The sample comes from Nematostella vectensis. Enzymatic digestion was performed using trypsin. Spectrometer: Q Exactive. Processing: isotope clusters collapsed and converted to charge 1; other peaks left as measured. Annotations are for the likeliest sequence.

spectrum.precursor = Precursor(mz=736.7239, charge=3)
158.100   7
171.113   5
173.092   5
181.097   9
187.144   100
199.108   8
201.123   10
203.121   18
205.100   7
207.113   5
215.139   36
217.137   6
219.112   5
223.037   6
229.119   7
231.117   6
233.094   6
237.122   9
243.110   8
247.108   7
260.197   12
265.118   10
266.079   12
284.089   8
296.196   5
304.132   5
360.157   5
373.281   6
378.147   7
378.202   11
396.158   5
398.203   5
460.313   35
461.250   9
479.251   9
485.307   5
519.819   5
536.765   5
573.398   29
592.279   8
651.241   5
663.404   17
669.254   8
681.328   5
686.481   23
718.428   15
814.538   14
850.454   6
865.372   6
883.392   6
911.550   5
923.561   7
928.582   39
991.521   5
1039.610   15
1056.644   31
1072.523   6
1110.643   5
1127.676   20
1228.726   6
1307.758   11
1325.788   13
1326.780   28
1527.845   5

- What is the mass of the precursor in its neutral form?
  From (m/z − 1.00728) × 3 we get 2207.150 Da.

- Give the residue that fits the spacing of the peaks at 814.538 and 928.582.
  The gap is 114.044, which matches asparagine (N), residue mass 114.043.

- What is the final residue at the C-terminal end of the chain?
  Lysine, i.e. K.

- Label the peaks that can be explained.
  y2 at 260.197 | y3 at 373.281 | y3^2 at 187.144 | y4 at 460.313 | y5 at 573.398 | y6 at 686.481 | y7 at 814.538 | y8 at 928.582 | y9 at 1056.644 | y10 at 1127.676 | y11 at 1228.726 | y12 at 1325.788 | y14 at 1527.845 | b2 at 215.139 | b3 at 378.202 | b4 at 479.251 | b6 at 681.328 | b8 at 883.392 | y8-NH3 at 911.550 | y9-NH3 at 1039.610 | y9-H2O^2 at 519.819 | y10-NH3 at 1110.643 | y12-H2O at 1307.758 | b5-H2O at 592.279 | b8-H2O at 865.372 | internal-PT-CO at 171.113 | internal-TA at 173.092 | internal-PT-H2O at 181.097 | internal-PT at 199.108 | internal-LS at 201.123 | internal-TM-CO at 205.100 | internal-TM at 233.094 | internal-YT-CO at 237.122 | internal-QN at 243.110 | internal-YT-H2O at 247.108 | internal-YT at 265.118 | internal-TMA at 304.132 | internal-YTM-H2O at 378.147 | internal-YTM at 396.158 | internal-PTAQ at 398.203

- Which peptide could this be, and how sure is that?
  TIYTMASDPTAQNQILSLIK (0.99)

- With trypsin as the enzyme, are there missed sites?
  Zero missed sites.